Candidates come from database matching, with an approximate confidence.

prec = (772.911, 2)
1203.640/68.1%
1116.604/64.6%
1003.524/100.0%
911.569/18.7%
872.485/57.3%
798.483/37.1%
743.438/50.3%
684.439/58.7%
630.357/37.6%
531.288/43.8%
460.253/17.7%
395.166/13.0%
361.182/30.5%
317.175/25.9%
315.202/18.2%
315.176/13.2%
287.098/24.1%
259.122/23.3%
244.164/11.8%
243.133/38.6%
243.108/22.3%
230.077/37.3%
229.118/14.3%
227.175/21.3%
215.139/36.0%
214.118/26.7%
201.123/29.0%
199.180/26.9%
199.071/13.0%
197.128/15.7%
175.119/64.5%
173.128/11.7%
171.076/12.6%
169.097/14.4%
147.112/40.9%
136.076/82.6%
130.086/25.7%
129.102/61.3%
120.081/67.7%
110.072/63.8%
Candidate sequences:
- VNQSLMELVAVGER | high
Chemical formula: C65H113N19O22S; Theoretical neutral mass: 1543.8028 Da; Matched intensity: 39%; Backbone bonds with an ion: 11 of 13; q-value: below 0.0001; Protein: Ferritin-1 heavy chain (SCM-1, P25319); Location: 106-119; Species: Schistosoma mansoni; Neutral mass: 1543.807 Da; Residues whose order the peaks leave open: V1-N2, G12-E13
Fragment ions: 175.12 = y1 | 361.18 = y3 | 460.25 = y4 | 531.29 = y5 | 630.36 = y6 | 743.44 = y7 | 872.49 = y8 | 1003.52 = y9 | 1116.60 = y10 | 1203.64 = y11 | 214.12 = b2

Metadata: Taxon: Schistosoma mansoni. Sample details: material: male head; time: adult, 45 days after mouse infection; sex: male. The digesting enzyme was trypsin.